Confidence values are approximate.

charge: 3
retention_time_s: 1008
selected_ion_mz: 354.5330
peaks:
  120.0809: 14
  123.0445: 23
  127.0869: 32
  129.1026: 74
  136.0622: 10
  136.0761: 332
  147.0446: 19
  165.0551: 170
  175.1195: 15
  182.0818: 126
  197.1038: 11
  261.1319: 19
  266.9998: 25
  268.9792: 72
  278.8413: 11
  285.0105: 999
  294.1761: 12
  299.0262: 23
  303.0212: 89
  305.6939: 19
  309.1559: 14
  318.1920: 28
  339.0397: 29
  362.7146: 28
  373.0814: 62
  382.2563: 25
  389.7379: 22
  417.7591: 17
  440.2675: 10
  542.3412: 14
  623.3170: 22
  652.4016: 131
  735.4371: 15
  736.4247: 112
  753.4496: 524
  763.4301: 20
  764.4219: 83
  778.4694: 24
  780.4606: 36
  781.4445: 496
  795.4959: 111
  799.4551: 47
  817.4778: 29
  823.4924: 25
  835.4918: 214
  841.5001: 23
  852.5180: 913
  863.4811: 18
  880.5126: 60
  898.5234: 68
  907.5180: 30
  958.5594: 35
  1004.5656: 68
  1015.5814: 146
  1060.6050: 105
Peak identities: 182.0818 = y1 +Y; 623.3170 = y5; 907.5180 = y7 +RK; 1004.5656 = y8 +P; 652.4016 = b6; 781.4445 = b7 +E; 880.5126 = b8 +V; 318.1920 = b6-17(2+); 763.4301 = b7-18; 764.4219 = b7-17; 863.4811 = b8-17; 127.0869 = a2; 753.4496 = a7; 852.5180 = a8; 382.2563 = int. PRK; 136.0761 = Imm-Y
Call: GPRKGREVY
Estimated confidence: confident
Other contenders: n/a
Mods: none
Formula: C46H76N16O13
Calculated mass: 1060.5778 Da
Mass error: -0.6 ppm
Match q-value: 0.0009
Protein: Large ribosomal subunit protein eL18 (RPL18, Q07020)

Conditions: The sample originates from Homo sapiens. Sample details: material: lung tumor tissue; clinical group: non-small cell lung carcinoma; extract: MHC class I immunoprecipitation (W6/32), eluted peptides. The workflow contained no protease digestion step. Which instrument? orbitrap.